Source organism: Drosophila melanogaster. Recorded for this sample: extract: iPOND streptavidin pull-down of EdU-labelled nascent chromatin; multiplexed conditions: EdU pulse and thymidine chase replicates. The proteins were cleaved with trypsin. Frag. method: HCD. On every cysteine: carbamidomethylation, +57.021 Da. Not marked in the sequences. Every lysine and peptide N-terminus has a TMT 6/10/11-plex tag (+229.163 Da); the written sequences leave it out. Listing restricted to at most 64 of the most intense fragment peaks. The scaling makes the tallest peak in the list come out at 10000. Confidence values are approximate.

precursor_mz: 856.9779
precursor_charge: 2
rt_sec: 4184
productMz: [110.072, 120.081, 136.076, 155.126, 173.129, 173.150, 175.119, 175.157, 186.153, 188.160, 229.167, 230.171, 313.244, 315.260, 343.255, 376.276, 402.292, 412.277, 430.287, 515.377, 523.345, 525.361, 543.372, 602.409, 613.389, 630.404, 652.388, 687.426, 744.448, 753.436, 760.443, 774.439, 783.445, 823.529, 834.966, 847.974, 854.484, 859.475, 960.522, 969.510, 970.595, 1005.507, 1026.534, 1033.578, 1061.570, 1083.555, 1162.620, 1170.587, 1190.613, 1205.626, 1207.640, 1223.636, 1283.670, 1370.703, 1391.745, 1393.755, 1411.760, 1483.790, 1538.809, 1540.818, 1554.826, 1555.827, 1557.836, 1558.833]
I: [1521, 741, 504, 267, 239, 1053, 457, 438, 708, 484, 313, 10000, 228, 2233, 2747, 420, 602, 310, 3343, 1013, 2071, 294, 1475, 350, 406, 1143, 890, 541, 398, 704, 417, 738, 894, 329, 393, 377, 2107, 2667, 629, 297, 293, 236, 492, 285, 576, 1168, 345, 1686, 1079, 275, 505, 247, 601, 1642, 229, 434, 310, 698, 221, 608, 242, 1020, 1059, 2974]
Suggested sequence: LSLSGGDTTEKF, probability 0.99
Formula: C70[13C]8H127N15[15N]2O25
Calculated mass: 1711.9398 Da
Mass error: +0.8 ppm
Explained intensity: 70%
Bond coverage: 11 of 11
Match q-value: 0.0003
Source protein: Cytokine-like nuclear factor N-PAC (Ndf, Q8T079)
Neutral mass: 1711.941 Da
Specificity: one end was not made by the enzyme
Ions assigned: {"y2": 523.345, "y3": 652.388, "y4": 753.436, "y5": 854.484, "y6": 969.510, "y7": 1026.534, "y8": 1083.555, "y9": 1170.587, "y10": 1283.670, "y11": 1370.703, "b1": 343.255, "b2": 430.287, "b3": 543.372, "b4": 630.404, "b5": 687.426, "b6": 744.448, "b7": 859.475, "b8": 960.522, "b9": 1061.570, "b10": 1190.613, "b11²⁺": 774.439, "b2-H2O": 412.277, "b3-H2O": 525.361, "a1": 315.260, "a2": 402.292, "a3": 515.377, "a4": 602.409, "a9": 1033.578, "a10": 1162.620, "prec-H2O²⁺": 847.974, "Imm-F": 120.081, "intact tag": 230.171}